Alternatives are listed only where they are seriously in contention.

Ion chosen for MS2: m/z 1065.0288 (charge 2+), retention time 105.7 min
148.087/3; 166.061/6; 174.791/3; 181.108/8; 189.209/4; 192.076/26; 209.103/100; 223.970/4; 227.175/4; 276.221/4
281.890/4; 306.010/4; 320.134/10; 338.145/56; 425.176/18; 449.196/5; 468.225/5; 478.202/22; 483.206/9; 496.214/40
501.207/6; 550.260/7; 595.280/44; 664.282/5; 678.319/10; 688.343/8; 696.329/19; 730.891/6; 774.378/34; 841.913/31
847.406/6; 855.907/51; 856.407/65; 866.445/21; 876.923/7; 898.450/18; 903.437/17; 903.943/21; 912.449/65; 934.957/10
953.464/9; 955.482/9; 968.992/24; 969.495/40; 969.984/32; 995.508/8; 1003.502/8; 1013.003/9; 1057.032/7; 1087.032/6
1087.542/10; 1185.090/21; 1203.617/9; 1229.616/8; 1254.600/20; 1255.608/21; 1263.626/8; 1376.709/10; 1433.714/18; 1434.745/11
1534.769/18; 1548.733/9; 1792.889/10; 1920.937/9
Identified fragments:
- y12+, 1263.626
- y13+, 1376.709
- y14+, 1433.714
- y15+, 1534.769
- y19+, 1920.937
- b2+, 209.103
- b3+, 338.145
- b4+, 425.176
- b5+, 496.214
- b6+, 595.280
- b7+, 696.329
- b9+, 866.445
- b10+, 953.464
- b12+, 1203.617
- b14++, 688.343
- b16++, 774.378
- b17++, 855.907
- b18++, 912.449
- b19++, 968.992
- b3-H2O+, 320.134
- b5-H2O+, 478.202
- b7-H2O+, 678.319
- b10-H2O++, 468.225
- b18-H2O++, 903.437
- b20-H2O++, 1003.502
- a2+, 181.108
- LL internal, 227.175
- b17++ iso1, 856.407
- b18-H2O++ iso1, 903.943
- b19++ iso1, 969.495
Peptide call: AHESAVTGLSLHATGDYLLSS, 0.99
PTMs: none | Elemental formula: C92H145N25O33 | Theoretical neutral mass: 2128.0437 Da | Error: -0.3 ppm | Backbone bonds with an ion: 15 of 20 | Organism: Homo sapiens | Order taken from the database: A1-H2, L11-H12, A13-T14, G15-D16

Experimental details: The sample was obtained from Homo sapiens. Experimental condition: strain: K562; treatment: none (nuclear proteome); extract: nuclear extract, FASP digest; method: label-free, SAX fractionation; fraction: SAX pH 4. Peptides were fragmented with HCD.